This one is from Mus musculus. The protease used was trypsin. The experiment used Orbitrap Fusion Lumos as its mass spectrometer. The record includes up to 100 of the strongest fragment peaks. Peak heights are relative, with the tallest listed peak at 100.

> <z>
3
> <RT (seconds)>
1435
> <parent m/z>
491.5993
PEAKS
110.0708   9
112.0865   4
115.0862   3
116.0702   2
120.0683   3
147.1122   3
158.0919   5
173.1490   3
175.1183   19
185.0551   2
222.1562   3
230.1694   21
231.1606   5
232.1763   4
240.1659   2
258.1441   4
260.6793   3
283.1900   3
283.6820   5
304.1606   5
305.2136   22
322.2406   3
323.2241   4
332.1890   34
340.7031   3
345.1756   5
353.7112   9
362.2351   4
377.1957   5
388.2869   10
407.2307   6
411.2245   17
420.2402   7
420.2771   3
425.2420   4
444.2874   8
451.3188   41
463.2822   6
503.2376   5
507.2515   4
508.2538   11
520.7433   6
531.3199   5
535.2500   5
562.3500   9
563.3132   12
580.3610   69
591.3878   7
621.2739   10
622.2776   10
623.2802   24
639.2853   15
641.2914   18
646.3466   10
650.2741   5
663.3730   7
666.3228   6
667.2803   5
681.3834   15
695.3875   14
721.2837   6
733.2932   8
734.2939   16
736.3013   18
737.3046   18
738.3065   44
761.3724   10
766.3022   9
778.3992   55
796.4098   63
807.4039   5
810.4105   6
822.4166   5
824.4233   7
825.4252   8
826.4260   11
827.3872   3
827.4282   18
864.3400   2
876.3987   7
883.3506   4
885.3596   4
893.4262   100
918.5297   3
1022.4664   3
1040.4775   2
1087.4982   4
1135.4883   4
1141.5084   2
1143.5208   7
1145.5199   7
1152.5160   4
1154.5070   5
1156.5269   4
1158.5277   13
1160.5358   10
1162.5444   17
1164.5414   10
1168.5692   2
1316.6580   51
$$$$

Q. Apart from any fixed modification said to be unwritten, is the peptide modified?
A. Affirmative: a TMTpro tag on the N-terminus, deamidation on N5 and a TMTpro tag on K7.

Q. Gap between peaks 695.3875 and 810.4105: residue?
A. Difference 115.0230, in line with aspartate (D) (residue mass 115.0269).

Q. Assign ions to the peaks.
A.
451.3188 → y1 +K[TMTpro]
580.3610 → y2 +E
695.3875 → y3 +N[Deamidated]
810.4105 → y4 +D
231.1606 → b1(2+) +[TMTpro]-R
663.3730 → b3 +SD
332.1890 → b3(2+)
778.3992 → b4 +D
893.4262 → b5 +N[Deamidated]
1022.4664 → b6 +E
562.3500 → y2-18
531.3199 → b2-17
646.3466 → b3-17
761.3724 → b4-17
876.3987 → b5-17
112.0865 → imm. R-17
305.2136 → tag ion

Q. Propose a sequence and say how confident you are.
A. [TMTpro]-RSDDN[Deamidated]EK[TMTpro] (prob. 98%)

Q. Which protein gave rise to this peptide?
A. Adenylate kinase 2, mitochondrial (Ak2, Q9WTP6), residues 175 to 181.

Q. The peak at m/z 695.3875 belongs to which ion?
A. The m/z 695.3875 peak is y3, meaning the last 3 residues (NEK), charge 1+.

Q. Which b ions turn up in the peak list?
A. b1, b3, b4, b5 and b6.